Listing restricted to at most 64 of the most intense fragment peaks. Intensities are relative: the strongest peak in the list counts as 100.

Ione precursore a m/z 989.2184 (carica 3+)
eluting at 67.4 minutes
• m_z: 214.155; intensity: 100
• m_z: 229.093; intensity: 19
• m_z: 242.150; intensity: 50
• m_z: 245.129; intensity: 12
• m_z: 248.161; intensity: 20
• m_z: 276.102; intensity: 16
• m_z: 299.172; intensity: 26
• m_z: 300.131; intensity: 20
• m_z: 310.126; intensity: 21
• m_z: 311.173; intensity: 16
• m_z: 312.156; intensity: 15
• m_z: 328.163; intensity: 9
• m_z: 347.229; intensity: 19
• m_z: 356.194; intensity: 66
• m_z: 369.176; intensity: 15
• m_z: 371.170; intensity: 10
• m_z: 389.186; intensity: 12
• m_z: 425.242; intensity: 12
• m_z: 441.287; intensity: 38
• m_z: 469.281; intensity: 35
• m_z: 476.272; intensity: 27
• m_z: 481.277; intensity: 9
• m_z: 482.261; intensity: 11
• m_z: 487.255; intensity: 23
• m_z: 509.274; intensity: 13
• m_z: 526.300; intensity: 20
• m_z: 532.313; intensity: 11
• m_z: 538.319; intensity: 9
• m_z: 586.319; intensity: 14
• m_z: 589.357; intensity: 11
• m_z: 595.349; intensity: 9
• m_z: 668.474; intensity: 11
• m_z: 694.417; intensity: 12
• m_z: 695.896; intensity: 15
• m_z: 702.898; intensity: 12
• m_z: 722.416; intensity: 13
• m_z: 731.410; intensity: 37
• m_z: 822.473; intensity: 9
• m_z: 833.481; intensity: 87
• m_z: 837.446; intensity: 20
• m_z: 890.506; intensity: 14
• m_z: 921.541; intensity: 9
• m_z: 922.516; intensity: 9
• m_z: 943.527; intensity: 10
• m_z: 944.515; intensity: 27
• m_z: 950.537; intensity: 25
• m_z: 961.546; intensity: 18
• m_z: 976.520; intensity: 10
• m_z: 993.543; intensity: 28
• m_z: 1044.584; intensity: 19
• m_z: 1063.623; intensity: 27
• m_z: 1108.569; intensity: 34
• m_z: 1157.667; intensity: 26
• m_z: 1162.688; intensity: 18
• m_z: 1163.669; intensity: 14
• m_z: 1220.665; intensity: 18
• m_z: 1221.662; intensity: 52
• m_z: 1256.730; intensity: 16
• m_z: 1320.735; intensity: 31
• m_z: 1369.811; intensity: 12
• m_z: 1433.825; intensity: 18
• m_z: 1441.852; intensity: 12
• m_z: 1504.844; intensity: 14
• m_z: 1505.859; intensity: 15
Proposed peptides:
#1 [Carbamidomethyl]-ALGGIGPVDLLVNNAALVIM[Oxidation]QPFLEVTK (moderate)
Precursor neutral mass: 2964.633 Da
Peak identities:
- 214.155: a2
- 229.093: int NN
- 242.150: b2
- 245.129: int PF
- 248.161: y2
- 276.102: int M[Oxidation]Q
- 299.172: b3
- 300.131: int NNA
- 312.156: int PVD
- 328.163: int VNN
- 347.229: y3
- 356.194: b4
- 369.176: int GPVD
- 371.170: int NNAA
- 389.186: int IM[Oxidation]Q
- 425.242: int PVDL
- 469.281: b5
- 476.272: y4
- 481.277: y8²⁺
- 487.255: int PFLE
- 526.300: b6
- 589.357: y5
- 722.416: b8
- 833.481: y7
- 837.446: b9
- 943.527: y8-H2O
- 944.515: y8-NH3
- 950.537: b10
- 961.546: y8
- 1063.623: b11
- 1108.569: y9
- 1157.667: y10-CH4SO
- 1162.688: b12
- 1220.665: y22²⁺
- 1221.662: y10
- 1256.730: y11-CH4SO
- 1320.735: y11
- 1369.811: y12-CH4SO
- 1433.825: y12
- 1504.844: y13
- 1505.859: y13 iso1

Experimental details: Digestion protease: trypsin. The peptide ions were fragmented by HCD.